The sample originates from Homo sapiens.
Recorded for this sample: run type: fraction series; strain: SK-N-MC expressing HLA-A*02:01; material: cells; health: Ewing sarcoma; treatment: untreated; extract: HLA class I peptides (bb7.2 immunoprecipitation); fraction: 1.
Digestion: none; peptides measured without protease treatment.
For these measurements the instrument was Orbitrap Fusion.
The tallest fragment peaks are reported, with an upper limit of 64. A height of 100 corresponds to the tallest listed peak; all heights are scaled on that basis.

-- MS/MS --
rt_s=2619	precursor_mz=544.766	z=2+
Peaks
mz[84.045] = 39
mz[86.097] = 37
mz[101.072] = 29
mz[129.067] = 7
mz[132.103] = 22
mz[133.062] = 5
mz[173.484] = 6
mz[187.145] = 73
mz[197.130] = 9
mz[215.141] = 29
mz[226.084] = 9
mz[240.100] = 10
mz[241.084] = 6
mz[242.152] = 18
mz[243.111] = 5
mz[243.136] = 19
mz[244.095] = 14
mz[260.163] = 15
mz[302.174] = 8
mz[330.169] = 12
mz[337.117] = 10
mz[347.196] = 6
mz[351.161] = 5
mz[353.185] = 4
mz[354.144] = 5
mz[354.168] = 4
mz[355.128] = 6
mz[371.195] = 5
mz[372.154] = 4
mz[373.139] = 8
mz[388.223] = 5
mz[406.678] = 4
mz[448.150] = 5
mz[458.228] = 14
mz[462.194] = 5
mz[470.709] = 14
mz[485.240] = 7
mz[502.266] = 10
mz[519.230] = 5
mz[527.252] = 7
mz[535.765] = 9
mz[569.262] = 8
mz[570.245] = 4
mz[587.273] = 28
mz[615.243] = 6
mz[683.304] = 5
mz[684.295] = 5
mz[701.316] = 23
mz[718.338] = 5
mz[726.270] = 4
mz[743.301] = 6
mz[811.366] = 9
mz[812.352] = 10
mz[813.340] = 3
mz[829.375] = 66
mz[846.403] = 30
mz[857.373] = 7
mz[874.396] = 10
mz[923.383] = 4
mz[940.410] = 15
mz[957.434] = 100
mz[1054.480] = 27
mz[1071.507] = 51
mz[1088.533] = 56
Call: TLDQENQQL
P(correct): 0.99
Modified residues: none | Molecular formula: C44H73N13O19 | Calculated mass: 1087.5146 Da | Measured neutral mass: 1087.517 Da | Residues whose order the peaks leave open: T1-L2
Fragment annotation: 84.05 -> immonium E-18 | 86.10 -> immonium L/I | 101.07 -> immonium Q | 132.10 -> y1 | 187.15 -> a2 | 197.13 -> b2-18 | 215.14 -> b2 | 242.15 -> y2-18 | 243.11 -> int(NQ) | 243.14 -> y2-17 | 244.10 -> int(DQ) | 260.16 -> y2 | 302.17 -> a3 | 330.17 -> b3 | 354.14 -> int(QEN-18) | 355.13 -> int(DQE-18) | 371.20 -> y3-17 | 372.15 -> int(QEN) | 373.14 -> int(DQE) | 388.22 -> y3 | 458.23 -> b4 | 485.24 -> y4-17 | 502.27 -> y4 | 535.77 -> precursor-18(2+) | 569.26 -> b5-18 | 570.25 -> b5-17 | 587.27 -> b5 | 683.30 -> b6-18 | 684.30 -> b6-17 | 701.32 -> b6 | 811.37 -> b7-18 | 812.35 -> b7-17 | 829.38 -> b7 | 857.37 -> y7-17 | 874.40 -> y7 | 940.41 -> b8-17 | 957.43 -> b8 | 1088.53 -> precursor